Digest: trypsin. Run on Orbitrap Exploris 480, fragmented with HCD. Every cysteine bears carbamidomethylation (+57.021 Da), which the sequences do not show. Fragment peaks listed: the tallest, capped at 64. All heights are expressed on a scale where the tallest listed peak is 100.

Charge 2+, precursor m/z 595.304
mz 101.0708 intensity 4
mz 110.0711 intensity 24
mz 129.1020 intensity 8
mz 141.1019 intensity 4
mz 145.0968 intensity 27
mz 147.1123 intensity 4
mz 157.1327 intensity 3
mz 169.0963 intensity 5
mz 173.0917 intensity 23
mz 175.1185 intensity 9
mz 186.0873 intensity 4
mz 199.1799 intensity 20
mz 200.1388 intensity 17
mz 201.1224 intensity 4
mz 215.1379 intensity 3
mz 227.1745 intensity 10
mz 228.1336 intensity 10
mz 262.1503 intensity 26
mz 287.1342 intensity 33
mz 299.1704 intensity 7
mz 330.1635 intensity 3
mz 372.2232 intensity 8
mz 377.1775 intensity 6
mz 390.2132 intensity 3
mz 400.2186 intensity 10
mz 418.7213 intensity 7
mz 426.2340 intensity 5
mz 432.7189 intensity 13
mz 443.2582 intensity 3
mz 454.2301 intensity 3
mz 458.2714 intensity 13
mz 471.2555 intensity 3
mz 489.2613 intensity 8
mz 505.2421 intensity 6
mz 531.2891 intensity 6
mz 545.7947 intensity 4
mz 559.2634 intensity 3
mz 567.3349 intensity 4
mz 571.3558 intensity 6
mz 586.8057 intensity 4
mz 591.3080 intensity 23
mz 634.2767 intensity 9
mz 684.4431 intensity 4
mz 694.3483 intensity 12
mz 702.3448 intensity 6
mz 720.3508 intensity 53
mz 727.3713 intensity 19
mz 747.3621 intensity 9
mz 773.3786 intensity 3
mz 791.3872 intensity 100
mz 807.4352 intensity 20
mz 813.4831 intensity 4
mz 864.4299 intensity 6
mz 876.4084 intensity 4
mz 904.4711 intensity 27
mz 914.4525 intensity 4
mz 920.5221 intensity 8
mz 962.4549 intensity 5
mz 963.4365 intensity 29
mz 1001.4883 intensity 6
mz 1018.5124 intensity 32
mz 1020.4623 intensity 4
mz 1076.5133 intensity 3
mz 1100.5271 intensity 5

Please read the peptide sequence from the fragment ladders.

The precursor is at m/z 595.304, its charge is 2+, and its neutral mass is 1188.593 Da.

The y-ion series, read from the C-terminus, with a start of 19.018 (water plus a proton):
y1 175.1185: +156.1007 = R
y2 262.1503: +87.0318 = S
y ion 390.2132: +128.0629 = maybe Q, or A + G; order not shown
y ion 505.2421: +115.0289 = a gap consistent with D
y ion 634.2767: +129.0346 = E
y ion 747.3621: +113.0854 = L/I
y ion 876.4084: +129.0463 = E
y ion 963.4365: +87.0281 = S
y ion 1076.5133: +113.0768 = L/I
Mass difference, last y ion to MH+: 113.09 = L/I

Combined: LLSELE{115.0289}{128.0629}SR. These steps give only the mass of each gap. Leu and Ile weigh the same, so both are written L.

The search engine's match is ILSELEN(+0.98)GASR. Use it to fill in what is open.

The gap of 115.0289 is N(+0.98), calculated 115.027.
The gap of 128.0629 is GA, calculated 128.059.
Total: 1188.599 Da calculated, 1188.593 Da from the precursor.

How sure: almost certain
Peaks accounted for:
* 175.1185 = y1
* 262.1503 = y2
* 390.2132 = y4
* 505.2421 = y5
* 634.2767 = y6
* 747.3621 = y7
* 876.4084 = y8
* 963.4365 = y9
* 1076.5133 = y10
* 227.1745 = b2
* 199.1799 = a2